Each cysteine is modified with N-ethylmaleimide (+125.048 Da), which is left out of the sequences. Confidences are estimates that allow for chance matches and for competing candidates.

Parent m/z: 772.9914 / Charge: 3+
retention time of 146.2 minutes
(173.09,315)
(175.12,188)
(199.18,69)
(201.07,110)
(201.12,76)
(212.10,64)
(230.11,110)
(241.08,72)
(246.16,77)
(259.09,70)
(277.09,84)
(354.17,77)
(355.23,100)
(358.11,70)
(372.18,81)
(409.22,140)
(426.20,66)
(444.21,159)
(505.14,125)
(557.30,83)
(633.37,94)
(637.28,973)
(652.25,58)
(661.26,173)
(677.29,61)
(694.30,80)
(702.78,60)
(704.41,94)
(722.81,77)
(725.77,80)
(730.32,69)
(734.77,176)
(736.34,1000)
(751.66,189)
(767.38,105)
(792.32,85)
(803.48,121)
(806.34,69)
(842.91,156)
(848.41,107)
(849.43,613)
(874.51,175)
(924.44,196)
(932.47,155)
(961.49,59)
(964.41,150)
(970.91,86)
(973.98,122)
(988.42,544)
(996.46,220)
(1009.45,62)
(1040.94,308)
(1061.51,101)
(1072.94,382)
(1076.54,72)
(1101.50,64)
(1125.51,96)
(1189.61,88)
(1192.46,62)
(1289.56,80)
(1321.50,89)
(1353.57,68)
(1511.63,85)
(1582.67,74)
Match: TAGM[Oxidation]DDKASACEM[Oxidation]LVCYAR - 0.99
Modified residues: oxidation on M4 and oxidation on M13; Calculated mass: 2315.9531 Da; Precursor mass error: -0.3 ppm; Matched intensity: 66%; Bonds covered: 14 of 18; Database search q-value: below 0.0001; From protein: FI07923p (Karybeta3, Q9VN44); Protein's organism: Drosophila melanogaster; Observed mass: 2315.952 Da; Order not fixed by the main ion series: T1-A2, D5-K7, S9-A10
Peak labels:
  173.09 b2
  175.12 y1
  212.10 b3-H2O
  230.11 b3
  246.16 y2
  277.09 int(EM[Oxidation])
  358.11 int(CE)
  409.22 y3
  505.14 int(CEM[Oxidation])
  637.28 y4
  652.25 b12-H2O++
  661.26 b12++
  677.29 y9++
  725.77 b13-H2O++
  734.77 b13++
  736.34 y5
  751.66 parent-CH4SO+++
  806.34 b8
  849.43 y6
  932.47 y7-CH4SO
  964.41 b10
  970.91 y15++
  996.46 y7
  1040.94 y17-CH4SO++
  1061.51 y8-CH4SO
  1072.94 y17++
  1125.51 y8
  1192.46 b11
  1289.56 y9-CH4SO
  1321.50 b12
  1353.57 y9
  1511.63 y11
  1582.67 y12
Probably mixed in: LLQLDLSDGQNSIK [z=2] - b3 355.23, y8 848.41, y9 961.49, y11 1189.61

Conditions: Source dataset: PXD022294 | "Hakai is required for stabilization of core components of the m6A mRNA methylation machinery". The sample was sourced from Drosophila melanogaster. The sample: strain: S2R+; material: cells; genotype: control knockdown (lacZ dsRNA). Peptides were produced with trypsin as the protease. The spectra come from Q Exactive Plus, and fragmentation was by HCD.